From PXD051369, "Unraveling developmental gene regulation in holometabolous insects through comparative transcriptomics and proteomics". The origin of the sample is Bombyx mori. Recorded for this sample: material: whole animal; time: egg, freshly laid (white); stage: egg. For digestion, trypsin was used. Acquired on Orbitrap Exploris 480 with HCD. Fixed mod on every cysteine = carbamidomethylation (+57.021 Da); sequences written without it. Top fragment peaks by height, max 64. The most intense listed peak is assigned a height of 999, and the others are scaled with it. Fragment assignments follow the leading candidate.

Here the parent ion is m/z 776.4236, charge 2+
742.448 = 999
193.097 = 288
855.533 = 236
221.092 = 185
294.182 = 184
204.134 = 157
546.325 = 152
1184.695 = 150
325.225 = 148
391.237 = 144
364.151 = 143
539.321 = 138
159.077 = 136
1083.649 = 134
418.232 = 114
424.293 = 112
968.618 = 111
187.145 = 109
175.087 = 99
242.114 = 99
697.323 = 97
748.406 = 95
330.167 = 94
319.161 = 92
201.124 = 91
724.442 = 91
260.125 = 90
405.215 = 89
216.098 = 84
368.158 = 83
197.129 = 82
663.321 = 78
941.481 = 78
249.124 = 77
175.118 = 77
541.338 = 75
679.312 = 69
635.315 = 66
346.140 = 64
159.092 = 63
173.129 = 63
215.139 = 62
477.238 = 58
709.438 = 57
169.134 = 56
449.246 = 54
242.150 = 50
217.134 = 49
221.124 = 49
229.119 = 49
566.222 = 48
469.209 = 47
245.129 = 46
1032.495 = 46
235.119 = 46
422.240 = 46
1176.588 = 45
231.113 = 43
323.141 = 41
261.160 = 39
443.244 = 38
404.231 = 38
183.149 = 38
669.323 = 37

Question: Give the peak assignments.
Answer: 204.13 -> y2 | 319.16 -> y3 | 418.23 -> y4 | 546.33 -> y5 | 742.45 -> y7 | 855.53 -> y8 | 968.62 -> y9 | 1083.65 -> y10 | 1184.70 -> y11 | 221.09 -> b2 | 368.16 -> b3 | 469.21 -> b4 | 697.32 -> b6 | 724.44 -> y7-18 | 566.22 -> b5-18 | 679.31 -> b6-18 | 193.10 -> a2 | 669.32 -> a6 | 169.13 -> internal PV-28 | 197.13 -> internal PV | 201.12 -> internal DL-28 | 229.12 -> internal DL | 231.11 -> internal FT-18 | 249.12 -> internal FT | 325.23 -> internal PVK | 330.17 -> internal TDL | 346.14 -> internal FTD-18 | 364.15 -> internal FTD | 424.29 -> internal PVKV | 477.24 -> internal FTDL | 539.32 -> internal PVKVD

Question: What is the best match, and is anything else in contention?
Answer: GYFTDLIPVKVDGK
Match probability: 99%

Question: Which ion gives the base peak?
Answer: Ion: y7. m/z: 742.448. Corresponds to the last 7 residues (PVKVDGK), charge 1+.

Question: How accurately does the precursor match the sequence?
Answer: Referenced to the computed m/z of 776.4245, the error is -1.2 ppm.

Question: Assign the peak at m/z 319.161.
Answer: m/z 319.161 represents y3, namely the last 3 residues (DGK), charge 1+.

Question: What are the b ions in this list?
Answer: b2, b3, b4 and b6.